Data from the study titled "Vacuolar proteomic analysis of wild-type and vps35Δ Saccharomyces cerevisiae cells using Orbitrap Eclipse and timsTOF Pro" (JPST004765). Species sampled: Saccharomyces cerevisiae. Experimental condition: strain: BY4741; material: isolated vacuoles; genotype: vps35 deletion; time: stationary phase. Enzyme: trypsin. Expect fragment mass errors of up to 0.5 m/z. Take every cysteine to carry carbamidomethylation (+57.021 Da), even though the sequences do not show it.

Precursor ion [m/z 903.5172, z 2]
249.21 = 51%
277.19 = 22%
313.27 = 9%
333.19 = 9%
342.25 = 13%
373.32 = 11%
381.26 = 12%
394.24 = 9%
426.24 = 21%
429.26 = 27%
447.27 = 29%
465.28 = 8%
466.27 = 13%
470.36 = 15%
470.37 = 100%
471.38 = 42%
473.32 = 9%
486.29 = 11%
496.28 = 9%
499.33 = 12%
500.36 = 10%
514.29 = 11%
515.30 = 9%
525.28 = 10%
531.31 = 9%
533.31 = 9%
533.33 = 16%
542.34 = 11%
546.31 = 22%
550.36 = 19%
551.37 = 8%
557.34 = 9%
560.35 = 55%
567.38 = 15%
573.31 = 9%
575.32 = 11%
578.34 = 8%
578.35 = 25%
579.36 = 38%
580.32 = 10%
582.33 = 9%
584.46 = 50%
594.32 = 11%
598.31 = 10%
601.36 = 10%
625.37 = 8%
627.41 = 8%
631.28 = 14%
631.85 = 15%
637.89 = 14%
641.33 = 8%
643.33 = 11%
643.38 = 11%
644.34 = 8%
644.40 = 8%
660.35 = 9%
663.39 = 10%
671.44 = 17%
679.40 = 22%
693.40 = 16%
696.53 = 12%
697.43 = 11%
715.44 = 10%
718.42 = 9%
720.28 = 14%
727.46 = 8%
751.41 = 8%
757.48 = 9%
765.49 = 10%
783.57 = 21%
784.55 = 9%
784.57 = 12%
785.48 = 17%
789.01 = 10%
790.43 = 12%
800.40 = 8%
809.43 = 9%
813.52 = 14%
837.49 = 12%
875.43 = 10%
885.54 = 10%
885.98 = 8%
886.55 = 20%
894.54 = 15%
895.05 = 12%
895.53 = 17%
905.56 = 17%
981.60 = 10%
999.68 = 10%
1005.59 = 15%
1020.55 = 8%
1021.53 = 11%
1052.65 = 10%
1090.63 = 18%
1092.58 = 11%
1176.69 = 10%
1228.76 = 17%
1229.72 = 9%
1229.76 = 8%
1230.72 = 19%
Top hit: YLSTITETNSILPILK - almost certain, 99%
Modified residues: none | Chemical formula: C83H140N18O26 | Precursor error: +0.7 ppm | Explained intensity: 35% | Taxon: Saccharomyces cerevisiae | Neutral mass: 1805.020 Da
Ion assignments: 249.21 a2, 277.19 b2, 373.32 y3, 447.27 b4-18, 465.28 b4, 470.37 y4, 471.38 y4 isotope, 550.36 a5, 560.35 b5-18, 578.35 b5, 671.44 y12(2+), 679.40 b6, 696.53 y6, 765.49 y14(2+) or y7-18, 783.57 y7, 784.55 y7 isotope, 790.43 b7-18, 894.54 prec-18(2+), 981.60 y9-17, 1092.58 b10-18, 1228.76 y11, 1229.72 y11 isotope